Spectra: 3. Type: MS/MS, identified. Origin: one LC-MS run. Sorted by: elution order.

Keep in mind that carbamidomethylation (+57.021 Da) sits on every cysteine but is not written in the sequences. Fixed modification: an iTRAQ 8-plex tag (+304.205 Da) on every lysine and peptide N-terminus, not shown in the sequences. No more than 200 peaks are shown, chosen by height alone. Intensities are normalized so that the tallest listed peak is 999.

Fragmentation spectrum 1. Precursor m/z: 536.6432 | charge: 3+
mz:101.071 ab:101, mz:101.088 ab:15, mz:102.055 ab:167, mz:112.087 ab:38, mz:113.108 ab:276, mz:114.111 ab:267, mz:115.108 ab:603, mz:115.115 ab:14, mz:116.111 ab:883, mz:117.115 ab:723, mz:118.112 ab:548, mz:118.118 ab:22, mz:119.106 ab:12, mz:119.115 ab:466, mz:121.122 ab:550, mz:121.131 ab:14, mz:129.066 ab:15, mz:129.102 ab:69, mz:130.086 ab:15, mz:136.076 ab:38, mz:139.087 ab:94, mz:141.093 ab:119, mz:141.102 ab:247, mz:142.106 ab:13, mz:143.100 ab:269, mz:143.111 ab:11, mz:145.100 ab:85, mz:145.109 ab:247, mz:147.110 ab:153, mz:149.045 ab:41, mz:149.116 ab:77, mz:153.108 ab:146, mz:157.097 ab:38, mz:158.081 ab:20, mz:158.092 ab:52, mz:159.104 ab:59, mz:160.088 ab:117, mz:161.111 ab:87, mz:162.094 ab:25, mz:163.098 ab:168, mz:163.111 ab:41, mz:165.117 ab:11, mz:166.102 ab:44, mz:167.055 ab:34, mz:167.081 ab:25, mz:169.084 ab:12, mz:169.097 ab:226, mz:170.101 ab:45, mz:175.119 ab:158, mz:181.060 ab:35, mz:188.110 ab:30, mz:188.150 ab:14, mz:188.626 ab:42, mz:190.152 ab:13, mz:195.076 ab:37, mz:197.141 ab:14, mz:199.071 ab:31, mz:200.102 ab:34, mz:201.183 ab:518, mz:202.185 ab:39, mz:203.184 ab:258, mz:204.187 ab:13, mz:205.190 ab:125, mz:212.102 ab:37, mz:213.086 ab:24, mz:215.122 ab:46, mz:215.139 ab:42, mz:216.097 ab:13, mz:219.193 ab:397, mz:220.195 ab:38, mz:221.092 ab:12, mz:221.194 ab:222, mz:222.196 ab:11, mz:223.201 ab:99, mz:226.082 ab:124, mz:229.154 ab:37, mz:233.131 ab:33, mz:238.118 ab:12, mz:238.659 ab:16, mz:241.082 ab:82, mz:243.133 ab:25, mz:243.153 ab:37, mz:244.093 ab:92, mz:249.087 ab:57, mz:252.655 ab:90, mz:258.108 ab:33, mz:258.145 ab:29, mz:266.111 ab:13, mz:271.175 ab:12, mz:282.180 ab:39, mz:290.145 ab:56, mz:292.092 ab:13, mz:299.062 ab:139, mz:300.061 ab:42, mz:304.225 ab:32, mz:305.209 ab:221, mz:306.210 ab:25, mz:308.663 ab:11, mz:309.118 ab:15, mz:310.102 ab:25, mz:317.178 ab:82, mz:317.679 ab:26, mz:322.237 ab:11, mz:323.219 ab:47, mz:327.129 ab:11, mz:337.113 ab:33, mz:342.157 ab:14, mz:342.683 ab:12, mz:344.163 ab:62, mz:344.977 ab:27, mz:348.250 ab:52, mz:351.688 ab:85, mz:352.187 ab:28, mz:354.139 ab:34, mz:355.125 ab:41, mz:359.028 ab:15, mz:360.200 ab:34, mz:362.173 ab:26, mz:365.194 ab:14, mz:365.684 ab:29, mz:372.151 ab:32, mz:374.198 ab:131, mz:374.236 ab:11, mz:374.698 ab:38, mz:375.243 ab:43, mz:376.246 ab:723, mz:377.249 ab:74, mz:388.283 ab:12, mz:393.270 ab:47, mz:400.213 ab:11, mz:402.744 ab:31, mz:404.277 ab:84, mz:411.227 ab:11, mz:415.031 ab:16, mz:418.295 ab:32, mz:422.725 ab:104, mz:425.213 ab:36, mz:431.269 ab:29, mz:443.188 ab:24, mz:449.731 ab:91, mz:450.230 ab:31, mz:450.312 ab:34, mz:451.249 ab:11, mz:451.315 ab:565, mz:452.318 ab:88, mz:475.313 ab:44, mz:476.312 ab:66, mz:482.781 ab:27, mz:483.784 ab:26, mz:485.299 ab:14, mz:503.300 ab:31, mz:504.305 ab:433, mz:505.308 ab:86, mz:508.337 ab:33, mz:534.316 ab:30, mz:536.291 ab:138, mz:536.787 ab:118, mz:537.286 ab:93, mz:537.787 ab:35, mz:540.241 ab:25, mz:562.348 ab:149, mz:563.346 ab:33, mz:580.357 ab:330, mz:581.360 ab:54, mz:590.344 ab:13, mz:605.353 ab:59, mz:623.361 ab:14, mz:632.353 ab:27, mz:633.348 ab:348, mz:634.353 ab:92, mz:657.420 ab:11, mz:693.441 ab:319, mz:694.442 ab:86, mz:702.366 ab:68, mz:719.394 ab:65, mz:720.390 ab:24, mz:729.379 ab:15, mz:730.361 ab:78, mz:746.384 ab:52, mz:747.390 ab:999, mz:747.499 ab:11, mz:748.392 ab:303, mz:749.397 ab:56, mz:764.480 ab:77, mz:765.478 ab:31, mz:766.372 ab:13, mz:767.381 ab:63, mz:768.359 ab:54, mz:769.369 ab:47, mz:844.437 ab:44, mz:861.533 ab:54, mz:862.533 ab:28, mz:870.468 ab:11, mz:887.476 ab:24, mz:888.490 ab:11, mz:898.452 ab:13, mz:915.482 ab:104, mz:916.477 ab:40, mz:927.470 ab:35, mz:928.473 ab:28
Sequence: AQENPALEK
Match probability: 99%
Chemical formula: C56[13C]14H118N18[15N]2O22 | Monoisotopic mass: 1606.9140 Da | Protein's organism: Microcystis aeruginosa
Peak annotations: {"101.071": "imm. Q", "102.055": "imm. E", "113.108": "tag reporter", "114.111": "tag reporter", "115.108": "tag reporter", "115.115": "tag reporter", "116.111": "tag reporter", "117.115": "tag reporter", "118.112": "tag reporter", "118.118": "tag reporter", "119.106": "tag reporter", "119.115": "tag reporter", "121.122": "tag reporter", "282.180": "int PAL", "305.209": "intact tag", "306.210": "intact tag isotope", "348.250": "a1", "354.139": "int QEN-H2O", "372.151": "int QEN", "376.246": "b1", "377.249": "b1 isotope", "431.269": "y5++", "451.315": "y1", "452.318": "y1 isotope", "476.312": "a2", "504.305": "b2", "505.308": "b2 isotope", "562.348": "y2-H2O", "563.346": "y2-H2O isotope", "580.357": "y2", "581.360": "y2 isotope", "605.353": "a3", "633.348": "b3", "634.353": "b3 isotope", "693.441": "y3", "694.442": "y3 isotope", "719.394": "a4", "729.379": "b4-H2O", "730.361": "b4-NH3", "747.390": "b4", "748.392": "b4 isotope", "749.397": "b4 2nd isotope", "764.480": "y4", "765.478": "y4 isotope", "844.437": "b5", "861.533": "y5", "862.533": "y5 isotope", "898.452": "b6-NH3", "915.482": "b6", "916.477": "b6 isotope"}

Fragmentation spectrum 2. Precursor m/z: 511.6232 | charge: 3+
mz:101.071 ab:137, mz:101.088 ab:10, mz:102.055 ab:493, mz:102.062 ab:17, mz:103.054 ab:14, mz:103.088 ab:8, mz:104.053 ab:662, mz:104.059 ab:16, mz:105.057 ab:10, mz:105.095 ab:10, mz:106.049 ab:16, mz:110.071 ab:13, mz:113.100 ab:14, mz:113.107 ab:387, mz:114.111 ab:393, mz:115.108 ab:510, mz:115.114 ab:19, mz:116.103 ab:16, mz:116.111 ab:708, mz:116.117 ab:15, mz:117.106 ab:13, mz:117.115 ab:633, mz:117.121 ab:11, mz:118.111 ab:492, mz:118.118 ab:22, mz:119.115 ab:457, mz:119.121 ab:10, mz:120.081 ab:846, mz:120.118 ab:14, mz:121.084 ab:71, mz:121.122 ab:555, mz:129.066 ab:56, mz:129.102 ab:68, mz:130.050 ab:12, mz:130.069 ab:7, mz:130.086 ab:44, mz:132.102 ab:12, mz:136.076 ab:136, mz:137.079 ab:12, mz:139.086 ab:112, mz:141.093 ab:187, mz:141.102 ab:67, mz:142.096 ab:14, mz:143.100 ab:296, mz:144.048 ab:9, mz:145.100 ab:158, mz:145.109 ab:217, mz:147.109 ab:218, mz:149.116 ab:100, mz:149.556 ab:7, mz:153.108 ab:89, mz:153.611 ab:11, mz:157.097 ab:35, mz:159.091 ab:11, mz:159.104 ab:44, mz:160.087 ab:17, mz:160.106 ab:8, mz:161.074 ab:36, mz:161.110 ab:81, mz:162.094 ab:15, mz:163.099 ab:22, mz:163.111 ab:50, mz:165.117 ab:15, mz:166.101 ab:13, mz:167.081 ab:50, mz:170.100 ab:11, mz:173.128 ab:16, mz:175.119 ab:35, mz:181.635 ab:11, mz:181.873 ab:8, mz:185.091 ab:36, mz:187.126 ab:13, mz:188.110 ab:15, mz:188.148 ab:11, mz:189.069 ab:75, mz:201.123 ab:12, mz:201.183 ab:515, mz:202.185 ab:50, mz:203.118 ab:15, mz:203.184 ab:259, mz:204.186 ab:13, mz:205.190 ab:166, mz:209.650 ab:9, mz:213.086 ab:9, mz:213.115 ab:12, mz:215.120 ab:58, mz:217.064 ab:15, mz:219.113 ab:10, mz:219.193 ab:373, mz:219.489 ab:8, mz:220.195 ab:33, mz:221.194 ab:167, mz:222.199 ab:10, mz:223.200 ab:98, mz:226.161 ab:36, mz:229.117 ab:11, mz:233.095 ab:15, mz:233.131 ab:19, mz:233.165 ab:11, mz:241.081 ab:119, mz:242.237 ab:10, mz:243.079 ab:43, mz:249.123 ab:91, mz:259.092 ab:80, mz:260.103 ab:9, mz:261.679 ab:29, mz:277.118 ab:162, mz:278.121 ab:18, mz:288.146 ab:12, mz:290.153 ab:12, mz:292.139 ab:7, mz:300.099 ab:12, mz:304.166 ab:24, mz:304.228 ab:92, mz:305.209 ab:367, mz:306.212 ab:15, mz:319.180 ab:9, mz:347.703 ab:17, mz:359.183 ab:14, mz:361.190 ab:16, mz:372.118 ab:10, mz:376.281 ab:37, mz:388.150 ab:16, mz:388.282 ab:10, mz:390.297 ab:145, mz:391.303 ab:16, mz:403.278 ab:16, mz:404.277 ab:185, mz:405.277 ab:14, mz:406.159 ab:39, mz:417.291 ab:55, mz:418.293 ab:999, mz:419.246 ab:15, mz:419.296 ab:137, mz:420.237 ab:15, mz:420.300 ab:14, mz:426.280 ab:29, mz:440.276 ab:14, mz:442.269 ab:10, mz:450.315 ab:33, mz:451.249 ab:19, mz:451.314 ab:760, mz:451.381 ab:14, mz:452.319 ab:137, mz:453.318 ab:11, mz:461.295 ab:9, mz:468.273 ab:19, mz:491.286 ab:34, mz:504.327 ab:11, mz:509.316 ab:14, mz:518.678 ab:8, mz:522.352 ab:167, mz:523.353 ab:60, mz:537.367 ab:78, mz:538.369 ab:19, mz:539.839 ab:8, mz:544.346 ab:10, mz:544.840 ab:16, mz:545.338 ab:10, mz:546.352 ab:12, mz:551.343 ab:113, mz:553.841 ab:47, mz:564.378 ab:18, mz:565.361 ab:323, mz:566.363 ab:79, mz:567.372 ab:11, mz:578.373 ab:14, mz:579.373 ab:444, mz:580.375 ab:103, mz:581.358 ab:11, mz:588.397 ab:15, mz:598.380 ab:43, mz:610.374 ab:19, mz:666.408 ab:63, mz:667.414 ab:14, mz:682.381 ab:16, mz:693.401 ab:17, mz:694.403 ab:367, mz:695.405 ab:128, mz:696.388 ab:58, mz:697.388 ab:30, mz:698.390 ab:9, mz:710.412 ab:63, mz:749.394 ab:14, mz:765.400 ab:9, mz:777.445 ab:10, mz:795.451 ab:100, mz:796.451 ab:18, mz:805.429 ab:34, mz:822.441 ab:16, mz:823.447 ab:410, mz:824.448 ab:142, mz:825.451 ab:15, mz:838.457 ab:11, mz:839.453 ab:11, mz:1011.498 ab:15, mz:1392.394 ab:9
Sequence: IFEEMGAK
Match probability: 99%
Chemical formula: C55[13C]14H113N15[15N]2O19S | Monoisotopic mass: 1531.8530 Da | Protein's organism: Microcystis aeruginosa
Peak annotations: {"101.071": "int GA-CO", "102.055": "imm. E", "104.053": "imm. M", "105.057": "imm. M isotope", "113.107": "tag reporter", "114.111": "tag reporter", "115.108": "tag reporter", "115.114": "tag reporter", "116.103": "tag reporter", "116.111": "tag reporter", "116.117": "tag reporter", "117.106": "tag reporter", "117.115": "tag reporter", "117.121": "tag reporter", "118.111": "tag reporter", "118.118": "tag reporter", "119.115": "tag reporter", "119.121": "tag reporter", "120.118": "tag reporter", "121.122": "tag reporter", "129.066": "int GA", "130.069": "int GA isotope", "161.074": "int MG-CO", "189.069": "int MG", "226.161": "y1++", "241.081": "int EE-H2O", "249.123": "int FE-CO", "259.092": "int EE", "260.103": "int MGA", "261.679": "y2++", "277.118": "int FE", "278.121": "int FE isotope", "305.209": "intact tag", "306.212": "intact tag isotope", "388.150": "int FEE-H2O", "390.297": "a1", "391.303": "a1 isotope", "406.159": "int FEE", "418.293": "b1", "419.296": "b1 isotope", "420.300": "b1 2nd isotope", "451.314": "y1", "452.319": "y1 isotope", "522.352": "y2", "523.353": "y2 isotope", "537.367": "a2", "538.369": "a2 isotope", "565.361": "b2", "566.363": "b2 isotope", "567.372": "b2 2nd isotope", "579.373": "y3", "580.375": "y3 isotope", "666.408": "a3", "667.414": "a3 isotope", "694.403": "b3", "695.405": "b3 isotope", "710.412": "y4", "795.451": "a4", "796.451": "a4 isotope", "805.429": "b4-H2O", "823.447": "b4", "824.448": "b4 isotope", "825.451": "b4 2nd isotope", "839.453": "y5", "1011.498": "b6"}

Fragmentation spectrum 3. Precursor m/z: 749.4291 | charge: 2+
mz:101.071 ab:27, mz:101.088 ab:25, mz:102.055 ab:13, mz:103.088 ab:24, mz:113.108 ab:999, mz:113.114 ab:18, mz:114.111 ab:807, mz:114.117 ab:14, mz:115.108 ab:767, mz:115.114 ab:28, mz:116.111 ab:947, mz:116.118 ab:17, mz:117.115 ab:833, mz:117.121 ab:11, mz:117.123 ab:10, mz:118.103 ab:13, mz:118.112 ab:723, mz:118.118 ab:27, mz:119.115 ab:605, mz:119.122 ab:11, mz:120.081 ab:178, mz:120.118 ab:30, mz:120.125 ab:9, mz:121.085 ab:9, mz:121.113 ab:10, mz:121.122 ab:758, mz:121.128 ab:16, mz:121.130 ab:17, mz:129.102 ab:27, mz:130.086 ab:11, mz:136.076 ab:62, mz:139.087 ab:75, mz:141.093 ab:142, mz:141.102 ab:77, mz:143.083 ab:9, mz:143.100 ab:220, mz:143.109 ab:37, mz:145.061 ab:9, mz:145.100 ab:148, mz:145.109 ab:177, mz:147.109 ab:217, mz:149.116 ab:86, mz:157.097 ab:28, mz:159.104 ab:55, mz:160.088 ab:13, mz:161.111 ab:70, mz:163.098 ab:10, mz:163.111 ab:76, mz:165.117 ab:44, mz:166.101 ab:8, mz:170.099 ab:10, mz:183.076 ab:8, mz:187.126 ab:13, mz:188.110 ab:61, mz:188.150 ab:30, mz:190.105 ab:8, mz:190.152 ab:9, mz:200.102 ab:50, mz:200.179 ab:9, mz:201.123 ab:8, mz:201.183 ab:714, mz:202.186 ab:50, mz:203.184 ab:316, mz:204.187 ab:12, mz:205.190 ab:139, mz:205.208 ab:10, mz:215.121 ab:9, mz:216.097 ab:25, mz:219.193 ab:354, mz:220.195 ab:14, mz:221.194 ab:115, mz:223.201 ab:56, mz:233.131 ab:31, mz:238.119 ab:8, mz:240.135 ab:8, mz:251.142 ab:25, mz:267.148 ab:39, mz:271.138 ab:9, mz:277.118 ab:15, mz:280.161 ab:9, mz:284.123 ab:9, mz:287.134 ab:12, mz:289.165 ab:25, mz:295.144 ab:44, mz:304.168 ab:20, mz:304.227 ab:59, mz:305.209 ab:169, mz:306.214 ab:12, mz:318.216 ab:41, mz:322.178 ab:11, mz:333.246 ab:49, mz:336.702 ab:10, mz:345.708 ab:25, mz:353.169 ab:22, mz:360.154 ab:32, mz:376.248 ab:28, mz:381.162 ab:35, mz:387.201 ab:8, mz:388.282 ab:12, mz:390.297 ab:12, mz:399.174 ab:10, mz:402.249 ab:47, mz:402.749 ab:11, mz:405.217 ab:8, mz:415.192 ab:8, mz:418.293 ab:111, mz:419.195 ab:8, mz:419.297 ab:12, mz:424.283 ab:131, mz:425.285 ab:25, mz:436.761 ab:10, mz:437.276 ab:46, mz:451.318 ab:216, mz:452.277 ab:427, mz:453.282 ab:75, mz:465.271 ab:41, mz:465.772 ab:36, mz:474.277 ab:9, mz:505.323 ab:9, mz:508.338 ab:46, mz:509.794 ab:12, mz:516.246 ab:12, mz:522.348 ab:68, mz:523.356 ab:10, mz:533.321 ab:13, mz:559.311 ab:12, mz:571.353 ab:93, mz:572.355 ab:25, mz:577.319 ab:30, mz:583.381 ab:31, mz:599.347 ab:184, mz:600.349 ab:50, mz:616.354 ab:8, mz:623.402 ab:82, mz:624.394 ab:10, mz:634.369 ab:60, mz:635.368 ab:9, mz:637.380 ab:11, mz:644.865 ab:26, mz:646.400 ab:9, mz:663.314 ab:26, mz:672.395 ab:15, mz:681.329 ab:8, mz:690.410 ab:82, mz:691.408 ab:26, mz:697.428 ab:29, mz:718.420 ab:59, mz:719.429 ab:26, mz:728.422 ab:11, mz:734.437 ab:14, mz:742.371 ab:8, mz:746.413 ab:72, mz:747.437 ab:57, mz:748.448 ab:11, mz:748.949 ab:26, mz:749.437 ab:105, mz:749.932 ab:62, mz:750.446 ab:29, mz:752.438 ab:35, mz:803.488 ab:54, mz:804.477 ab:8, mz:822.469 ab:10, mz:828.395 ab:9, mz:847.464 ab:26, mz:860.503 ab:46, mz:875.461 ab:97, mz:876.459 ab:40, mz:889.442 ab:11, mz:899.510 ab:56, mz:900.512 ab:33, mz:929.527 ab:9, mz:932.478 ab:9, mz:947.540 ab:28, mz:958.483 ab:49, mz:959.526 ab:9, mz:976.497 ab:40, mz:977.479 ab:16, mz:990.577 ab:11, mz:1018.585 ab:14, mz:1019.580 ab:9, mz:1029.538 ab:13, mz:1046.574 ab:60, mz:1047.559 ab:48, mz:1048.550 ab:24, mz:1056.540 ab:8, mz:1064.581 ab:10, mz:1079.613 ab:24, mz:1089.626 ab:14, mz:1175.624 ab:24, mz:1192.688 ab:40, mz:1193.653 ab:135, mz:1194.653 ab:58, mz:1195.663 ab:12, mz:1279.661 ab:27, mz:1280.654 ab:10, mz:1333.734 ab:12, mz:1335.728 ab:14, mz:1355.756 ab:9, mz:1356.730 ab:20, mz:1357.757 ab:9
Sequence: FFFETAK
Match probability: 99%
Chemical formula: C59[13C]14H108N14[15N]2O17 | Monoisotopic mass: 1496.8489 Da | Protein's organism: Microcystis aeruginosa
Peak annotations: {"102.055": "imm. E", "113.108": "tag reporter", "113.114": "tag reporter", "114.111": "tag reporter", "114.117": "tag reporter", "115.108": "tag reporter", "115.114": "tag reporter", "116.111": "tag reporter", "116.118": "tag reporter", "117.115": "tag reporter", "117.121": "tag reporter", "118.103": "tag reporter", "118.112": "tag reporter", "118.118": "tag reporter", "119.115": "tag reporter", "119.122": "tag reporter", "120.118": "tag reporter", "121.113": "tag reporter", "121.122": "tag reporter", "305.209": "intact tag", "306.214": "intact tag isotope", "424.283": "a1", "425.285": "a1 isotope", "451.318": "y1", "452.277": "b1", "453.282": "b1 isotope", "505.323": "y2-NH3", "522.348": "y2", "523.356": "y2 isotope", "571.353": "a2", "572.355": "a2 isotope", "599.347": "b2", "600.349": "b2 isotope", "623.402": "y3", "718.420": "a3", "719.429": "a3 isotope", "734.437": "y4-H2O", "746.413": "b3", "752.438": "y4", "847.464": "a4", "875.461": "b4", "876.459": "b4 isotope", "899.510": "y5", "900.512": "y5 isotope", "958.483": "b5-H2O", "976.497": "b5", "1029.538": "b6-H2O", "1046.574": "y6", "1047.559": "b6"}

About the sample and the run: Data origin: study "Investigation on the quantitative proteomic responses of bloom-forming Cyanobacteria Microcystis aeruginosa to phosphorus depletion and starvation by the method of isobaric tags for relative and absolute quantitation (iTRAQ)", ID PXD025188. Taxon: Microcystis aeruginosa. Recorded for this sample: strain: FACHB-905; material: cells; medium: BG-11 with varied phosphorus; time: 7 days; mixed conditions: phosphorus 5.4 mg/L (2 replicates), 0.054 mg/L (3 replicates), 0 mg/L (3 replicates); fraction: SCX fraction 7. Digested with trypsin. How were the spectra acquired? On Q Exactive HF, using HCD.